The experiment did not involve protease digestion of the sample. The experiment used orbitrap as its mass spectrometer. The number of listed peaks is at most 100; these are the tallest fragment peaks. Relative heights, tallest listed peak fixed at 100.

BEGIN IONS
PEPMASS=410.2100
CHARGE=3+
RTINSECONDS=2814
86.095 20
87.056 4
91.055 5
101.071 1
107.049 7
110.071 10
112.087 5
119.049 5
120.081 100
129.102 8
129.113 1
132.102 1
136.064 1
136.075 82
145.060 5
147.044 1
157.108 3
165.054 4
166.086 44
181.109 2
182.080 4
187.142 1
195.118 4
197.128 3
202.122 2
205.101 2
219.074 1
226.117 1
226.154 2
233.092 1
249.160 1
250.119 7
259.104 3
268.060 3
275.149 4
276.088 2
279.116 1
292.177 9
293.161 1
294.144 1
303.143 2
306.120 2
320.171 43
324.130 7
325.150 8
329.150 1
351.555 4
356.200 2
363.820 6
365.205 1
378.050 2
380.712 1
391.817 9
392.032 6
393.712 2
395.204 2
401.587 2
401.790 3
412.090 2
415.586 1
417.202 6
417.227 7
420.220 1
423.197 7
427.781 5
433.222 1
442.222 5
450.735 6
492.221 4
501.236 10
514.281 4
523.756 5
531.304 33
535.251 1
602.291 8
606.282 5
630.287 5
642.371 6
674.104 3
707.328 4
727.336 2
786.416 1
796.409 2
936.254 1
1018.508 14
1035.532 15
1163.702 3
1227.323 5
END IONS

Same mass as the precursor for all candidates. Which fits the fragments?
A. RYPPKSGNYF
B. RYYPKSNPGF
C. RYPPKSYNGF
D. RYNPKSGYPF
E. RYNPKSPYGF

Choice A, RYPPKSGNYF.

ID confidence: almost certain, 99%
Labelled peaks: y1 (166.086) | y2 (329.150) | b2 (320.171) | b3 (417.227) | b4 (514.281) | b5 (642.371) | b6²⁺ (365.205) | b7 (786.416) | b7²⁺ (393.712) | b8²⁺ (450.735) | b2-NH3 (303.143) | b6-H2O²⁺ (356.200) | b8-NH3²⁺ (442.222) | b9-NH3²⁺ (523.756) | a1 (129.113) | a2 (292.177) | int(SG) (145.060) | int(PK) (226.154) | int(SGN) (259.104) | Imm-N (87.056) | Imm-R-NH3 (112.087) | Imm-F (120.081) | Imm-Y (136.075)